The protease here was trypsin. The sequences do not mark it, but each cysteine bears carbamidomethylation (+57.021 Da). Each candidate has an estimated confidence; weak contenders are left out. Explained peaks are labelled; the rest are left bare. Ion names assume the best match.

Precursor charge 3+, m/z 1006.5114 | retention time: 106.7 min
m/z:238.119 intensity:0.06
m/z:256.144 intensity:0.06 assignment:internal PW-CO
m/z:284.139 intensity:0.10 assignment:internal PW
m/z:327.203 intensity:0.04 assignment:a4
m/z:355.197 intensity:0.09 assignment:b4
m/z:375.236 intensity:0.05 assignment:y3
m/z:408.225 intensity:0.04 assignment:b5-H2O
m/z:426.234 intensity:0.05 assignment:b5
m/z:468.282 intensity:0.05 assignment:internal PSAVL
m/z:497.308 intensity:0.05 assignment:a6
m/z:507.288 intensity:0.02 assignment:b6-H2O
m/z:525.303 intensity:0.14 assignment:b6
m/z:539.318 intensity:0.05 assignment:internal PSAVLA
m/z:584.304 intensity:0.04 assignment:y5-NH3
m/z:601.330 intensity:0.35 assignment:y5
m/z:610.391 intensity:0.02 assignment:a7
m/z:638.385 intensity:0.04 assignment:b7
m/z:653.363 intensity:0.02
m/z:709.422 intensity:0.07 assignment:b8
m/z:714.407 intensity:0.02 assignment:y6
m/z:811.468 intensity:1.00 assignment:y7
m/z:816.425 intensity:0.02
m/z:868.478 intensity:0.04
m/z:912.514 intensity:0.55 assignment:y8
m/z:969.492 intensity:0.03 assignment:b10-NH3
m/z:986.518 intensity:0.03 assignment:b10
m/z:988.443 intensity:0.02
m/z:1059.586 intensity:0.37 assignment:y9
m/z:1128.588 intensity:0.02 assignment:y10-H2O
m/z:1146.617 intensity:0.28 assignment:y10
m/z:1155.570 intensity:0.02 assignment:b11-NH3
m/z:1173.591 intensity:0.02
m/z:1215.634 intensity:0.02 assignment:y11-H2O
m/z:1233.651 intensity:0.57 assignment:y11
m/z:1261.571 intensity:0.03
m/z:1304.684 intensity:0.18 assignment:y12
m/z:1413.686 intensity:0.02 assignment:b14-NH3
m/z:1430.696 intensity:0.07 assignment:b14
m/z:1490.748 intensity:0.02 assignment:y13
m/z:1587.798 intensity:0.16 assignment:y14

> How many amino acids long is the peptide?
It contains 28 residues.

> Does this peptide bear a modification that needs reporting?
No modifications to list.

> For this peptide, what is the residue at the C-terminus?
R, that is, arginine.

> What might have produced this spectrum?
1. GLPSAVLANYWGSNPWASSFTPLPETVR - 0.99

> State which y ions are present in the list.
y3, y5, y6, y7, y8, y9, y10, y11, y12, y13 and y14.

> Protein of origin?
Uncharacterized protein (SMACR_01926, A0A8S8ZCG9), residues 641 to 668.